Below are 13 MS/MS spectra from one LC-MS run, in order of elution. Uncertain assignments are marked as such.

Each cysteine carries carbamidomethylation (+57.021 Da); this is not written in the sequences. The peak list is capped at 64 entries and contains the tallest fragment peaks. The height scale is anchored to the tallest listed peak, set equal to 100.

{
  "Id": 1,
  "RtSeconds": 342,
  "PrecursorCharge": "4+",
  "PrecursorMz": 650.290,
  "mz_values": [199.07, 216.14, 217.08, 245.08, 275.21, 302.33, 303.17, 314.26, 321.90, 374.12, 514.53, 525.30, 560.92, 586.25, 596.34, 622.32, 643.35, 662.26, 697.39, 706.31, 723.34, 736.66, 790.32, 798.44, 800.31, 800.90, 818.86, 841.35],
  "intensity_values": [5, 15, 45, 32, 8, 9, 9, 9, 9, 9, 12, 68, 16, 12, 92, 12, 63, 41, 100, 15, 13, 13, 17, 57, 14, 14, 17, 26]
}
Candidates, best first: no confident match
Measured neutral mass: 2597.131 Da

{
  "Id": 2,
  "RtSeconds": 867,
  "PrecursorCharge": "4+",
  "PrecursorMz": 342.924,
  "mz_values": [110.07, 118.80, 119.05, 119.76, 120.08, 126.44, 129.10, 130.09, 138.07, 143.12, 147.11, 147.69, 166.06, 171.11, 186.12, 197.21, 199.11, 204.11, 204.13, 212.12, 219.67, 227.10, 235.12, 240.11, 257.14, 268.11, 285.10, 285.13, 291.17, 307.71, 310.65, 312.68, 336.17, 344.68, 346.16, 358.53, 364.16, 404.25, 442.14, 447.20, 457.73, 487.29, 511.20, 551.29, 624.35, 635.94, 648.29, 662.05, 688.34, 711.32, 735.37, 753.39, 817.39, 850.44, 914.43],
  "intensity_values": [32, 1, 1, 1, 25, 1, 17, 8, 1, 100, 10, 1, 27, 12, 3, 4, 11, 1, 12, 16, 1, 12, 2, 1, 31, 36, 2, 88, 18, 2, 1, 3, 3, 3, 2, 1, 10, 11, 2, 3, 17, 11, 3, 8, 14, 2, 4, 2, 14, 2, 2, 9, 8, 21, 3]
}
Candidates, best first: not identified
Measured neutral mass: 1367.667 Da

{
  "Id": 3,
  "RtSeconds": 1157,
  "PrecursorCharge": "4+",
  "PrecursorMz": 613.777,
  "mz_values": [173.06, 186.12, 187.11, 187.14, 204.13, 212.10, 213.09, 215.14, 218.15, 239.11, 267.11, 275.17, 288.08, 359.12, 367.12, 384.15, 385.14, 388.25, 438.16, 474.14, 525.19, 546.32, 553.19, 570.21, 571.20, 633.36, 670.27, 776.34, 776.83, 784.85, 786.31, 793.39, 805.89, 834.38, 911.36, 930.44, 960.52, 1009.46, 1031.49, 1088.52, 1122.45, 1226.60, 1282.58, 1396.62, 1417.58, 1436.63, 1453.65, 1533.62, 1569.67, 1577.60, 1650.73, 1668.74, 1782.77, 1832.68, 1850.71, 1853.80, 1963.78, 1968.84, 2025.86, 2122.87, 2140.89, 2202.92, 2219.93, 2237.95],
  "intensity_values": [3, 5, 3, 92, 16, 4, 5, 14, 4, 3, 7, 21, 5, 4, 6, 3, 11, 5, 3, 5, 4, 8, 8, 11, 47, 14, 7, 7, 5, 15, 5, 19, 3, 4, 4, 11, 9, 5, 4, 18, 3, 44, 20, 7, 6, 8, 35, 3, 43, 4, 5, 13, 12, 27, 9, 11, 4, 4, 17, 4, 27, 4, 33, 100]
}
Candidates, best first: unknown
Measured neutral mass: 2451.079 Da

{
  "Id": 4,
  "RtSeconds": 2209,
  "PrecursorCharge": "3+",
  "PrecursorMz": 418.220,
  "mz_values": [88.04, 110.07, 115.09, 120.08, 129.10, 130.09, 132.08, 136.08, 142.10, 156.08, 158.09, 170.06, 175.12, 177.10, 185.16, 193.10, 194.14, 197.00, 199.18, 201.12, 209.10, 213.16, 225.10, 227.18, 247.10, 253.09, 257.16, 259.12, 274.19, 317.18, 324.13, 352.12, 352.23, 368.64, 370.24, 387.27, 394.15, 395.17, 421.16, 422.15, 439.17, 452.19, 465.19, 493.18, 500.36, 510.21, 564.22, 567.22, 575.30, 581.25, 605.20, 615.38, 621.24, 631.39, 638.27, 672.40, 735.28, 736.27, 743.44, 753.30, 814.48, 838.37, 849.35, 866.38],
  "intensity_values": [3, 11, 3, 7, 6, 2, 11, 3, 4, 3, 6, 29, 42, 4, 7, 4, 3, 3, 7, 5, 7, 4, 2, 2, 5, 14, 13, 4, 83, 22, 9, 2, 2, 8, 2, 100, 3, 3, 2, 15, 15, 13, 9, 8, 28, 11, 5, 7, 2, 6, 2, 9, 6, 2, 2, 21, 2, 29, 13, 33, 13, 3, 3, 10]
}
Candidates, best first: not identified
Measured neutral mass: 1251.638 Da

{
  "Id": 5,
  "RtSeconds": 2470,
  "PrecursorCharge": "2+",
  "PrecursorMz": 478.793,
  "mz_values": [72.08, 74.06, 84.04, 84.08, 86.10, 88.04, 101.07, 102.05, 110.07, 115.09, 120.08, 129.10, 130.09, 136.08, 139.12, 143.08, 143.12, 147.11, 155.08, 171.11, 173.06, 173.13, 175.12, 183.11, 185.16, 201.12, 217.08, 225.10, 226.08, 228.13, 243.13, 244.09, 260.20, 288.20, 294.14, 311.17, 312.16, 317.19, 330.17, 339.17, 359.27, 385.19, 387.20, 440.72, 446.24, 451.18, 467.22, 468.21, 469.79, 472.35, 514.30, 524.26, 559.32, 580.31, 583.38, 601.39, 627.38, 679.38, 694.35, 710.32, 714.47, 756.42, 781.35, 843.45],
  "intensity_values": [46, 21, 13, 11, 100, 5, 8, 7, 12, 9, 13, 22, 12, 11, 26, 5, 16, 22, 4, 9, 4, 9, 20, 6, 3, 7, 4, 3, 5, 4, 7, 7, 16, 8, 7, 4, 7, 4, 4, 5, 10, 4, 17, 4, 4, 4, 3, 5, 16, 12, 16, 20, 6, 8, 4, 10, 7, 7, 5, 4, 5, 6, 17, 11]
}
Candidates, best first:
#1 QNLEIVIK (99%)
Mods: none; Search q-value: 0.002; Species: Sordaria macrospora; Measured neutral mass: 955.571 Da
Peak identities: y1 (147.11), y2 (260.20), y3 (359.27), y4 (472.35), y5 (601.39), y6 (714.47), y1-H2O (129.10), y1-NH3 (130.09), y5-H2O (583.38), b2-H2O (225.10), b2-NH3 (226.08), b3-NH3 (339.17), b4-H2O (467.22), b4-NH3 (468.21), b5-H2O (580.31), b6-H2O (679.38), a1 (101.07), precursor-H2O²⁺ (469.79), int NL (228.13), int LE (243.13), immonium V (72.08), immonium E-H2O (84.04), immonium K-NH3 (84.08), immonium L/I (86.10), immonium E (102.05)
Probable second peptide in the scan: ISELPELR (2+, m/z 478.77): y1 (175.12), b2 (201.12), y2 (288.20), b3 (330.17), y4 (514.30), y5 (627.38), y6 (756.42)

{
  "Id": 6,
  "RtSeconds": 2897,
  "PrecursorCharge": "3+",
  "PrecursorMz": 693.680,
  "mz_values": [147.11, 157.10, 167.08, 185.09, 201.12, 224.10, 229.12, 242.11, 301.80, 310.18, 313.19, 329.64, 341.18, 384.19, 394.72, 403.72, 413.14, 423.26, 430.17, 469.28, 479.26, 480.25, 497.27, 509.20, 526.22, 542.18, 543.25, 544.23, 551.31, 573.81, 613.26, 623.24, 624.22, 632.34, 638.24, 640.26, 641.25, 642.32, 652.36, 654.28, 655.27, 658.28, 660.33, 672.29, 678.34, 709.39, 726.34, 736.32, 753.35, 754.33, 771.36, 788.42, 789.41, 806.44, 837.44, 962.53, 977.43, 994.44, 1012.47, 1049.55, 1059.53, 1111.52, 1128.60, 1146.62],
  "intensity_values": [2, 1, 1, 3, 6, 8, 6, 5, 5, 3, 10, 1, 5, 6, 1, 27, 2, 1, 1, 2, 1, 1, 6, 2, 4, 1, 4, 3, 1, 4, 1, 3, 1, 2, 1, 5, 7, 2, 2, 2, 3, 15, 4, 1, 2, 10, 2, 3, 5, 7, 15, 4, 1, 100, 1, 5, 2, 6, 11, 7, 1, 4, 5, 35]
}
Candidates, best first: unidentified
Measured neutral mass: 2078.018 Da

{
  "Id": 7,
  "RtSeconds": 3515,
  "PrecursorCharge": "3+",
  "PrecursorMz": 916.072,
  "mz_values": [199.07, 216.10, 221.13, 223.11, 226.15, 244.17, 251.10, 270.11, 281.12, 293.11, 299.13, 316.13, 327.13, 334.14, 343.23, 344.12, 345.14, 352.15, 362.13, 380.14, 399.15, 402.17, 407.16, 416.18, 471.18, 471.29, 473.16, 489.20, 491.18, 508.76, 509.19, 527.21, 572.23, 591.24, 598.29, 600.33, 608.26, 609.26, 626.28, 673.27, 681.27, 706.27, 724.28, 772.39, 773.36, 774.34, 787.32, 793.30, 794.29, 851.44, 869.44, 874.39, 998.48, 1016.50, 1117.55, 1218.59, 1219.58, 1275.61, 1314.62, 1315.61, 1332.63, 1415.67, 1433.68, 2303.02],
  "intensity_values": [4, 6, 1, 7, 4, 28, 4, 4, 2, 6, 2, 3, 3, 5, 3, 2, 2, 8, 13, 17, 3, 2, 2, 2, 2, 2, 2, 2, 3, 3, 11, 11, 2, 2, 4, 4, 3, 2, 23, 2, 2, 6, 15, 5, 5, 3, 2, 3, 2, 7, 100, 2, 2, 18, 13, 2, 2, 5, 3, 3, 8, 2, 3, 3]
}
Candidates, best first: none found
Measured neutral mass: 2745.194 Da

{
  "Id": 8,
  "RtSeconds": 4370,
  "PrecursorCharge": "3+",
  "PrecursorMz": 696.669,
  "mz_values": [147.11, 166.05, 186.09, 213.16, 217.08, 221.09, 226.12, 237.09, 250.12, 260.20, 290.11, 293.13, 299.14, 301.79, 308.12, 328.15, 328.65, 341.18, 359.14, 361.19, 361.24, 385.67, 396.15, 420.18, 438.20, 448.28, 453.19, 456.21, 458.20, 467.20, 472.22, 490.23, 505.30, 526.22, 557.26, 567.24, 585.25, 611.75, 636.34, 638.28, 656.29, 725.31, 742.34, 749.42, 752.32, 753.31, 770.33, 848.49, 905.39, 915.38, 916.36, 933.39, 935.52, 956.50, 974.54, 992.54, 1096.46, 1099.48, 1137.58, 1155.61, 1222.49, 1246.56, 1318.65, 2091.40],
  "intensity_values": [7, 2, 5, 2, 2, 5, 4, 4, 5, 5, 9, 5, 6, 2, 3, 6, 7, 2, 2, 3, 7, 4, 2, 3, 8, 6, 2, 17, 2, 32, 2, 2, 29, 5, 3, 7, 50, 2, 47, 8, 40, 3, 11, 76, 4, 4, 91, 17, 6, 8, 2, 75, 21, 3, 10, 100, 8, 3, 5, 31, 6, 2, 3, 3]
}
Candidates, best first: no confident match
Measured neutral mass: 2086.985 Da

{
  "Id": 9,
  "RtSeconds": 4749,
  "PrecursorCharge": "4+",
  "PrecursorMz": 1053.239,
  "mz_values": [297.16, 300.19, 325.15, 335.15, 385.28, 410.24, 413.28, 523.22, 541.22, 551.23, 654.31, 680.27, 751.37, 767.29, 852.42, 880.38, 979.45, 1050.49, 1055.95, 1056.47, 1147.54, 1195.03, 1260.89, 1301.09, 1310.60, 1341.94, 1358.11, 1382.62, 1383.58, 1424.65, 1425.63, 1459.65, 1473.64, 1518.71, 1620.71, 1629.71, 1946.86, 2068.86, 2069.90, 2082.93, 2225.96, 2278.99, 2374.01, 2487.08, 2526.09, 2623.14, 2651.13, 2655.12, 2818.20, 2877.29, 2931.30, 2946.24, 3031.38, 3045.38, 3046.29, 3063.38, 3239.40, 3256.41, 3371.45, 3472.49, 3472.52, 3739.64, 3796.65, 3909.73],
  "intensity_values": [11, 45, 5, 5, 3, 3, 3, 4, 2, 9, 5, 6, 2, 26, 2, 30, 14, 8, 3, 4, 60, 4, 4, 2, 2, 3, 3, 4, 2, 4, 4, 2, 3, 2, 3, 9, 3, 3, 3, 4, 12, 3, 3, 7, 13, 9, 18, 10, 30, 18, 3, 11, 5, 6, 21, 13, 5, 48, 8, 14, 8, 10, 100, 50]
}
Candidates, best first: unassigned
Measured neutral mass: 4208.927 Da

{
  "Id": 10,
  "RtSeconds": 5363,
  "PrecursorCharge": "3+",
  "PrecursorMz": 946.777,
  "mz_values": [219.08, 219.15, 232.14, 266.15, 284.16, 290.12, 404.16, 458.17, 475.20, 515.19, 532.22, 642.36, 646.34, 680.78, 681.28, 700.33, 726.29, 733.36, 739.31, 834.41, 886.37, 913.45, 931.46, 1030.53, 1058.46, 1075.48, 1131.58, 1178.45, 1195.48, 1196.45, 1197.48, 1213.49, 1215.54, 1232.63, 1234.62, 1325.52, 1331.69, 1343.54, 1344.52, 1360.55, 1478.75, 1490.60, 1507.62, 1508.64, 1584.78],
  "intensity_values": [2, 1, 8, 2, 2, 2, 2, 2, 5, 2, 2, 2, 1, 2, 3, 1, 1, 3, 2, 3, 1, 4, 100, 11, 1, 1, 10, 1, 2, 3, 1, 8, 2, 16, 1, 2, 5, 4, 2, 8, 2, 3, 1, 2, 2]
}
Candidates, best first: unidentified
Measured neutral mass: 2837.309 Da

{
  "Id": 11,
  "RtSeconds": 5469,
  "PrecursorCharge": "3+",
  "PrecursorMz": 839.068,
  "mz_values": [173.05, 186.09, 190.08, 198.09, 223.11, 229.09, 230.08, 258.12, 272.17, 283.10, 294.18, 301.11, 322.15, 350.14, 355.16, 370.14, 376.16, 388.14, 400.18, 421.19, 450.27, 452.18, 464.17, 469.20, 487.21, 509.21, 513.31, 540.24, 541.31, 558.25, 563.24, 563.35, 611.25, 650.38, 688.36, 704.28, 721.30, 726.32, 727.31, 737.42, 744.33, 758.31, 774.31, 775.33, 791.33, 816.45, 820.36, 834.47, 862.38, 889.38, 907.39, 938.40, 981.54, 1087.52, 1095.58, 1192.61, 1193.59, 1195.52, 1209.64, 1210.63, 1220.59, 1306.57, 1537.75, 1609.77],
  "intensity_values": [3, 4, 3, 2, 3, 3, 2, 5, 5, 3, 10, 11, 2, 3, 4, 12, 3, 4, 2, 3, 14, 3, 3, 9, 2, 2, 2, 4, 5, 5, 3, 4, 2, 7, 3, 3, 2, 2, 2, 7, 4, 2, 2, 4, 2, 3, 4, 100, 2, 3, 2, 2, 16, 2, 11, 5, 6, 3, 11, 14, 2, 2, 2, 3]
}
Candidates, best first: none found
Measured neutral mass: 2514.182 Da

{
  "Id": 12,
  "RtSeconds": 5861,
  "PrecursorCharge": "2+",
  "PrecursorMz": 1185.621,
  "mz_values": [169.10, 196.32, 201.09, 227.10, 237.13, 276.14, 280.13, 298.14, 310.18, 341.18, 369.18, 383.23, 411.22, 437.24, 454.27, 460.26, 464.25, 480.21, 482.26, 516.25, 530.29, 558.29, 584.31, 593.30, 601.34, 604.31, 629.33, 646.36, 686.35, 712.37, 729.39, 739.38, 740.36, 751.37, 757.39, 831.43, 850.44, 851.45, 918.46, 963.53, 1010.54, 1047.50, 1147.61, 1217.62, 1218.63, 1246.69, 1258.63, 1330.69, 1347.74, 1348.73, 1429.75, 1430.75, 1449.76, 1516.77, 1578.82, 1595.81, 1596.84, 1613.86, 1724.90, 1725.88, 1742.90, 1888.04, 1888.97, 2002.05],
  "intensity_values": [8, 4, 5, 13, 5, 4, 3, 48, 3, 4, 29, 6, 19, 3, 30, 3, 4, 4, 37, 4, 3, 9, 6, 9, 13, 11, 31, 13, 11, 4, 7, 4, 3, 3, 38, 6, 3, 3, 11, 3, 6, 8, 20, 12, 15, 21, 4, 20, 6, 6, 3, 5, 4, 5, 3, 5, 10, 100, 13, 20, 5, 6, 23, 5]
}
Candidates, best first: unidentified
Measured neutral mass: 2369.227 Da

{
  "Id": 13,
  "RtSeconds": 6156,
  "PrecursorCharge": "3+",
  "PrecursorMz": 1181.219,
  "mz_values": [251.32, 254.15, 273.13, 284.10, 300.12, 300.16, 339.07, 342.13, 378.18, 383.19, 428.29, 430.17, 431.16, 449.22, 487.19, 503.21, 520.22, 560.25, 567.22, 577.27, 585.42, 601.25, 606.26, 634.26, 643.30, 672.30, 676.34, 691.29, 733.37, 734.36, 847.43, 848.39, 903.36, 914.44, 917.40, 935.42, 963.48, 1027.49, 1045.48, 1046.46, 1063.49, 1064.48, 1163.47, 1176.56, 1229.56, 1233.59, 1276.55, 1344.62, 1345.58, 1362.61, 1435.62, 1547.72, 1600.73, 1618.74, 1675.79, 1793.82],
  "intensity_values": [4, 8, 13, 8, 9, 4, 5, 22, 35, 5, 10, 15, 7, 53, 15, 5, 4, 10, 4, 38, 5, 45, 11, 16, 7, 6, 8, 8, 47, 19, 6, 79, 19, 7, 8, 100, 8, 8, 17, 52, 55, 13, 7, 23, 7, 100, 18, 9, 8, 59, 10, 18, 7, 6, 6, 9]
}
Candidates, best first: unassigned
Measured neutral mass: 3540.635 Da
Several fragments fit a peptide of similar m/z: NWEGFGPDPYLTGIAMSETIEGIQSNGVQACAK (3+, m/z 1180.88): y3 (378.18), b3 (430.17), y4 (449.22), b4 (487.19), y5 (577.27), b5 (634.26), y6 (676.34), b6 (691.29), y7 (733.37), b8 (903.36), b14 (1547.72)

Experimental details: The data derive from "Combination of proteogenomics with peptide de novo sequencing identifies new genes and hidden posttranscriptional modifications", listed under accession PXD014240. Organism: Sordaria macrospora. Sample conditions: strain: R19027 (wild type); genotype: wild type; genome: PRJNA391581; material: mycelium; time: 7 days; medium: BMM liquid medium; method: trypsin digestion, pH 8. The proteins underwent trypsin digestion.